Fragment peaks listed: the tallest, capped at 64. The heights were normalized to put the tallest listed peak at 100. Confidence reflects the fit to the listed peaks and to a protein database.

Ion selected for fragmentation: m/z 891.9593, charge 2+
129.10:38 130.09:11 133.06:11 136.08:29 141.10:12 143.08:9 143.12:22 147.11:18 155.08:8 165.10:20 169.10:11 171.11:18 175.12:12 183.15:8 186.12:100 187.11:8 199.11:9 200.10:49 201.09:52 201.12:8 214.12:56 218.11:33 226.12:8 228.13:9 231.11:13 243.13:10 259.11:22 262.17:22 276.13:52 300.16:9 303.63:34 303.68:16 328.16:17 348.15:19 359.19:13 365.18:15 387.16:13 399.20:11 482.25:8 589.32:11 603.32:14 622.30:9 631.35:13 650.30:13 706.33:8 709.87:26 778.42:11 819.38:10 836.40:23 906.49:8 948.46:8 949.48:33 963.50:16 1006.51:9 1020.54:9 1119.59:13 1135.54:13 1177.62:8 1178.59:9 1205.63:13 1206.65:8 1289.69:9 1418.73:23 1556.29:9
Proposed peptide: NVNAGGHK(cm)LGLGLEFQA (75%); alternatively something unlisted (25%)
Marked peaks:
186.12 a2+
200.10 y2-H2O+
201.09 y2-NH3+
214.12 b2+
218.11 y2+
228.13 GLG internal
300.16 GLE internal
328.16 b3+
348.15 y3-NH3+
365.18 y3+
399.20 b4+
622.30 a7+
650.30 b7+
709.87 b14++
819.38 b8-NH3+
836.40 b8+
949.48 b9+
1006.51 b10+
1119.59 b11+
1289.69 b13+
1418.73 b14+

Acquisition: The study's record names Caenorhabditis elegans and Homo sapiens. Protein digestion was performed with trypsin. Spectra from Q Exactive HF, fragmentation method HCD.